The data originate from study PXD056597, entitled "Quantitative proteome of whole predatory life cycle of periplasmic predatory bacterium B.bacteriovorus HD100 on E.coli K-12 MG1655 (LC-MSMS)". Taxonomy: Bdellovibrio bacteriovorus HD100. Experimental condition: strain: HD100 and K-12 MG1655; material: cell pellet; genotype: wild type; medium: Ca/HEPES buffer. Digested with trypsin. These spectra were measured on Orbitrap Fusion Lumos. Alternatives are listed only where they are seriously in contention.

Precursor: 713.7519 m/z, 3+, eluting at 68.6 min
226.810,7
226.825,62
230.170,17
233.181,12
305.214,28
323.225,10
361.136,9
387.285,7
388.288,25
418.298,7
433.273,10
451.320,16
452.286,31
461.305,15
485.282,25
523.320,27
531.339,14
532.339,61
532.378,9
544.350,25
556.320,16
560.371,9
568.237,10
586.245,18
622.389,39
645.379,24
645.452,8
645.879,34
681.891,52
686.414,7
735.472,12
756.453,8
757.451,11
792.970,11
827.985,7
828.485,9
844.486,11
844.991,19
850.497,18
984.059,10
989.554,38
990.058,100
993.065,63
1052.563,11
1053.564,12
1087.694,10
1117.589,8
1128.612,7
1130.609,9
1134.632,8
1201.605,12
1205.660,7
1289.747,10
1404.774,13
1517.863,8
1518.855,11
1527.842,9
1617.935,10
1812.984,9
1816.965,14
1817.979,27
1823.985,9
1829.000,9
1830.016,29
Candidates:
1. (tmtpro)-FAVIDSDVK(tmtpro)APNVR (high)
Theoretical neutral mass: 2138.2345 Da; Explained intensity: 33%; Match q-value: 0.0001; Source protein: BMP family ABC transporter substrate-binding protein (B9G79_16100, A0A1Z3NBX7); Measured neutral mass: 2138.234 Da; Order not fixed by the main ion series: S6-D7, V8-K9, P11-R14
Peak assignments:
485.282,y4
556.320,y5
1087.694,y7
544.350,y7^2
1289.747,y9
645.379,y9^2
1404.774,y10
1517.863,y11
844.486,y13^2
452.286,b1
523.320,b2
622.389,b3
735.472,b4
850.497,b5
1052.563,b7
827.985,b10^2
305.214,intact tag
645.879,y9^2 isotope
828.485,b10^2 isotope
844.991,y13^2 isotope
1053.564,b7 isotope
1518.855,y11 isotope